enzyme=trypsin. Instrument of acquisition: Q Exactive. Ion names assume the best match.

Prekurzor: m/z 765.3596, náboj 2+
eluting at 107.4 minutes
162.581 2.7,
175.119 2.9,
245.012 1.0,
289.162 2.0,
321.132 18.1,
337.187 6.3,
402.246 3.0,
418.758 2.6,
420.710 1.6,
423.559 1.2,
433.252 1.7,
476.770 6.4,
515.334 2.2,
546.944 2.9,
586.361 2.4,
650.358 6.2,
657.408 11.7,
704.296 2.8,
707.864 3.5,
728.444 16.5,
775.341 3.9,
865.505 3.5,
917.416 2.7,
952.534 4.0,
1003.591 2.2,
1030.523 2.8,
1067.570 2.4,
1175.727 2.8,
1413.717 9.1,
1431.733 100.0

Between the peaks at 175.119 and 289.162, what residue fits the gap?
A gap of 114.043 fits asparagine (N), residue mass 114.043.

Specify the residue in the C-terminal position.
Residue: arginine (R).

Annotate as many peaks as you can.
ion	m/z
y1 +R	175.119
y2 +N	289.162
y3 +L	402.246
y4 +L	515.334
y5 +A	586.361
y6 +A	657.408
y7 +A	728.444
y8 +H	865.505
y8²⁺	433.252
y9 +S	952.534
y9²⁺	476.770
y10 +D	1067.570
b7-H3PO4	704.296
b8-H3PO4	775.341
b10-H3PO4	917.416

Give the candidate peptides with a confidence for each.
[-17.0265]-QAS[+79.9663]LDSHAAALLNR [confident, 99%]